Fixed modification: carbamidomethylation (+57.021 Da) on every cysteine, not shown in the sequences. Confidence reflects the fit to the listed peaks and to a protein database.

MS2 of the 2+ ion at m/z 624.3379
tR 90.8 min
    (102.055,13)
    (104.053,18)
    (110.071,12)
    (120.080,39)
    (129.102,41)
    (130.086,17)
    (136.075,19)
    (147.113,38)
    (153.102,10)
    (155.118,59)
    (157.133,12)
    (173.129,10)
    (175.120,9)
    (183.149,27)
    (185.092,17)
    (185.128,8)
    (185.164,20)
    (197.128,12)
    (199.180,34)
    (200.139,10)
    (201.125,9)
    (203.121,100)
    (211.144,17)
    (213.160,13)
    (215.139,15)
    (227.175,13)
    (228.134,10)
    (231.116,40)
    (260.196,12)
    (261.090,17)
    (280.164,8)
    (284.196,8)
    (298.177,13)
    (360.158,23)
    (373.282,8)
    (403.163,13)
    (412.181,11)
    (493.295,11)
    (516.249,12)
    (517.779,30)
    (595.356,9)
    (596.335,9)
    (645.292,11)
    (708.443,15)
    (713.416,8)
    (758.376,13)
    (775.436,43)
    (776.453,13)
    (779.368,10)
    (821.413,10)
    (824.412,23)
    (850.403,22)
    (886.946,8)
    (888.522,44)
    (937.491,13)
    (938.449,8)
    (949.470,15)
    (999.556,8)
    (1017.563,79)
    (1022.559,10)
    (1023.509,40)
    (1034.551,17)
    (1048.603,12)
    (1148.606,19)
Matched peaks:
| m/z | ion |
|---|---|
| 147.113 | y1 +K |
| 260.196 | y2 +I |
| 373.282 | y3 +L |
| 775.436 | y6 +CEL |
| 888.522 | y7 +I |
| 1017.563 | y8 +E |
| 1148.606 | y9 +M |
| 231.116 | b2 +VM |
| 360.158 | b3 +E |
| 129.102 | y1-18 |
| 130.086 | y1-17 |
| 999.556 | y8-18 |
| 203.121 | a2 |
| 403.163 | EIC internal |
| 516.249 | ICEL internal |
| 102.055 | imm. E |
| 104.053 | imm. M |
Candidate sequences:
#1 VMEICELLIK (secure)
Mods: only the fixed ones
Chemical formula: C55H98N12O16S2
Calculated mass: 1246.6665 Da
Error: -4.2 ppm
Intensity explained: 42%
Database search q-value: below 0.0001
From protein: Radical SAM protein (EAJ06_09255, A0A4Q5HF10)
Residues: 276-285
Protein's organism: Bacteroides intestinalis
Order not fixed by the main ion series: C5-L7

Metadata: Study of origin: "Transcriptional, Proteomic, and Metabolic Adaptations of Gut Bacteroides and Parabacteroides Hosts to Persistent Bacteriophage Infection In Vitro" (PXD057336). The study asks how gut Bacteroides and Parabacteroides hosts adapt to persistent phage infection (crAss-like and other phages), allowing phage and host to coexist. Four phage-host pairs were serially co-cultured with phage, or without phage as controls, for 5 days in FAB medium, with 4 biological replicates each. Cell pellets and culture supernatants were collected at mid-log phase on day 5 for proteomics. Digest: trypsin. Peptides were fragmented with HCD and the spectra were recorded on Orbitrap Exploris 480.